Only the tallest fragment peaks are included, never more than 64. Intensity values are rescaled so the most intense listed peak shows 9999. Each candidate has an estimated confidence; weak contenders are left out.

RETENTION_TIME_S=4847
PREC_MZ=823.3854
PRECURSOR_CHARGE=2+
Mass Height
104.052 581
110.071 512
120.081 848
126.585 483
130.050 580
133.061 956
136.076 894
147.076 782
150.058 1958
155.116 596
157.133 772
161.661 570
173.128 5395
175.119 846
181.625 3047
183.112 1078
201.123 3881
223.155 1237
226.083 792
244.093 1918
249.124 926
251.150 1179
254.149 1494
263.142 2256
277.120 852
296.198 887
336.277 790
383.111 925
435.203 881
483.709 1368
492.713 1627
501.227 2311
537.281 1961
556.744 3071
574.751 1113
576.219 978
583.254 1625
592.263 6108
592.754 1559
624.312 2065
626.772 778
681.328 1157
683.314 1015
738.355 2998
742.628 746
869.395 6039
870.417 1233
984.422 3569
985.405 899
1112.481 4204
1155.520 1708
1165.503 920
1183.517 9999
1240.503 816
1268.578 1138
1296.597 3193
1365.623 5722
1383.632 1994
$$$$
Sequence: HIGTQSGGMDQAISIM (firm)
Mass error: -2.3 ppm
Observed mass: 1644.756 Da
Specificity: one end was not made by the enzyme
Residues whose order the peaks leave open: H1-I2, G3-Q5
Ions assigned: {"immonium M": 104.052, "immonium H": 110.071, "y1": 150.058, "internal IS-CO": 173.128, "internal IS-H2O": 183.112, "internal IS": 201.123, "a2": 223.155, "internal DQ": 244.093, "b2": 251.150, "y2": 263.142, "b9^2": 435.203, "b10-H2O^2": 483.709, "b10^2": 492.713, "b5": 537.281, "b11^2": 556.744, "b12-H2O^2": 583.254, "b12^2": 592.263, "b6": 624.312, "b7": 681.328, "b14-H2O^2": 683.314, "b8": 738.355, "b9": 869.395, "b10": 984.422, "b11": 1112.481, "a12": 1155.520, "b12-H2O": 1165.503, "b12": 1183.517, "b13": 1296.597, "b14-H2O": 1365.623, "b14": 1383.632}

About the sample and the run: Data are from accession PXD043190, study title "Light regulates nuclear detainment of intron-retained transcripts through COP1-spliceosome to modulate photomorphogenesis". Source organism: Arabidopsis thaliana. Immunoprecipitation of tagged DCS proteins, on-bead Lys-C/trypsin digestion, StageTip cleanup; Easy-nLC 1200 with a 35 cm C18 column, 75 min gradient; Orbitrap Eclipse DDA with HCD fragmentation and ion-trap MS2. Sample conditions: genotype: DCS1 overexpression (YFP tag); treatment: immunoprecipitation bait DCS1 (YFP tag). Protein cleavage by trypsin. Fragmented using HCD.